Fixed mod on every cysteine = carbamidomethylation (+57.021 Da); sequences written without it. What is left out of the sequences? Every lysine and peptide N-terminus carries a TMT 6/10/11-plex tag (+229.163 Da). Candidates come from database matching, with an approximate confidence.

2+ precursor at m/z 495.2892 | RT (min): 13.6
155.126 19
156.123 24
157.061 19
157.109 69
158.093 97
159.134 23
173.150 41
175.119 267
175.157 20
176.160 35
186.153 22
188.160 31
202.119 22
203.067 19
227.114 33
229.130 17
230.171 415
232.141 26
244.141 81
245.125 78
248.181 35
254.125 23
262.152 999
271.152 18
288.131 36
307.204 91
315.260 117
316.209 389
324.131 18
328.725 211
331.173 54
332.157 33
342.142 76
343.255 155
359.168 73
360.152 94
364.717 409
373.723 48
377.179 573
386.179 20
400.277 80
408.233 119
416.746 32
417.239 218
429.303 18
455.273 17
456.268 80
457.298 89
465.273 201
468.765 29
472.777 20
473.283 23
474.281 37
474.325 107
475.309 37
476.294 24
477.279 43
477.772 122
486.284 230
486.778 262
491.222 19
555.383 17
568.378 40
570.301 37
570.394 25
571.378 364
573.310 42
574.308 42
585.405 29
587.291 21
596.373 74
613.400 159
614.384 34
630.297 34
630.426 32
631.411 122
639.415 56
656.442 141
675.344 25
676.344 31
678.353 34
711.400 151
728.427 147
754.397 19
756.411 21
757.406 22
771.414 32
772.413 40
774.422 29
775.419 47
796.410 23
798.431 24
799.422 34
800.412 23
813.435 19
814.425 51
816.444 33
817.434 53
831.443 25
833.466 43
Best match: LGGRDSR [almost certain, 98%]
Formula: C37[13C]4H73N14[15N]O13
Calculated monoisotopic mass: 988.5617 Da
Explained intensity: 57%
Backbone bonds with an ion: 6 of 6
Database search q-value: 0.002
Identified fragments: 175.119: y1+ +R, 262.152: y2+ +S, 377.179: y3+ +D, 343.255: b1+ +L, 400.277: b2+ +G, 457.298: b3+ +G, 613.400: b4+ +R, 307.204: b4++, 728.427: b5+ +D, 364.717: b5++, 408.233: b6++ +S, 157.109: y1-H2O+, 158.093: y1-NH3+, 244.141: y2-H2O+, 245.125: y2-NH3+, 359.168: y3-H2O+, 360.152: y3-NH3+, 630.297: y6-NH3+, 596.373: b4-NH3+, 711.400: b5-NH3+, 798.431: b6-NH3+, 315.260: a1+, 429.303: a3+, 585.405: a4+, 486.284: parent-H2O++, 486.778: parent-NH3++, 203.067: internal DS, 271.152: internal GGR, 386.179: internal GGRD, 230.171: cleaved tag

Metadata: Sample origin: Mus musculus. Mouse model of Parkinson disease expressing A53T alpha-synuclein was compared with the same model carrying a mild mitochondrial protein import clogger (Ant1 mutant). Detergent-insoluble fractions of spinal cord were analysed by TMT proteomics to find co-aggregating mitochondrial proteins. Conditions of this sample: material: spinal cord, Triton X-100 insoluble fraction; extract: 0.5% Triton X-100 insoluble fraction. The enzyme used for digestion was trypsin. Spectra from Orbitrap Fusion Lumos.